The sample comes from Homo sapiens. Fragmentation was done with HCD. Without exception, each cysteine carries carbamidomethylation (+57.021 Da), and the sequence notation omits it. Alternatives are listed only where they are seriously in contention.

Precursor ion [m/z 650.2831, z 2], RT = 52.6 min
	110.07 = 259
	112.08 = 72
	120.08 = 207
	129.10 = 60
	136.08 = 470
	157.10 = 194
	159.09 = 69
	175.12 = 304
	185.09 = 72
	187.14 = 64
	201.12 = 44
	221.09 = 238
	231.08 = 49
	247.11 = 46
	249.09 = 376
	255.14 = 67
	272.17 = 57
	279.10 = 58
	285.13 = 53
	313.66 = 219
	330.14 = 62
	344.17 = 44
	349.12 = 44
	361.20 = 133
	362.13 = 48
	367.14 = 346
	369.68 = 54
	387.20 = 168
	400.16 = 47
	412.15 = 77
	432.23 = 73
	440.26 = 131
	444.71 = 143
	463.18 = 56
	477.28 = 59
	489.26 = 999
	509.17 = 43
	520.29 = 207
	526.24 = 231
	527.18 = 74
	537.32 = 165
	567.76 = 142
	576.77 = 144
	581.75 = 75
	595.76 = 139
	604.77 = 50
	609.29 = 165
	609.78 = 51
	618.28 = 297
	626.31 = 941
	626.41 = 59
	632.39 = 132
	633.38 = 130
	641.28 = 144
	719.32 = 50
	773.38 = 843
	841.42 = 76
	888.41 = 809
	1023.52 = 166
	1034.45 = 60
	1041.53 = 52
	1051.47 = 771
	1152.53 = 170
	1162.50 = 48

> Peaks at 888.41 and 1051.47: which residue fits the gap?
It works out to 163.06, which fits tyrosine (Y) (residue mass 163.06).

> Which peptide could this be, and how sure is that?
M[+15.9949]TYDFHGAWR
Probability correct: 99%
Lower-ranked matches: none

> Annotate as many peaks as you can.
* 110.07 = Imm-H
* 120.08 = Imm-F
* 136.08 = Imm-Y
* 159.09 = Imm-W
* 175.12 = y1
* 185.09 = b2-CH4SO
* 221.09 = a2
* 231.08 = b2-H2O
* 249.09 = b2
* 279.10 = int(YD)
* 285.13 = int(FH)
* 313.66 = y5^2+
* 344.17 = y2-NH3
* 361.20 = y2
* 387.20 = y6^2+
* 400.16 = int(DFH)
* 412.15 = b3
* 432.23 = y3
* 444.71 = y7^2+
* 463.18 = b4-CH4SO
* 489.26 = y4
* 509.17 = b4-H2O
* 526.24 = y8^2+
* 527.18 = b4
* 567.76 = y9-H2O^2+
* 576.77 = y9^2+
* 609.29 = y5-NH3
* 618.28 = precursor-CH4SO^2+
* 626.31 = y5
* 641.28 = precursor-H2O^2+
* 773.38 = y6
* 888.41 = y7
* 1034.45 = y8-NH3
* 1051.47 = y8
* 1152.53 = y9

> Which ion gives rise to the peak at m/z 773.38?
The ion observed at m/z 773.38 is y6. It represents the last 6 residues (FHGAWR), charge 1+.

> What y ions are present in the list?
y1, y2, y3, y4, y5, y6, y7, y8 and y9.

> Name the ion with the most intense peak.
m/z 489.26 is due to y4, that is, the last 4 residues (GAWR), charge 1+.

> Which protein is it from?
Chitinase-3-like protein 1 (CHI3L1, P36222), residues 204 to 213.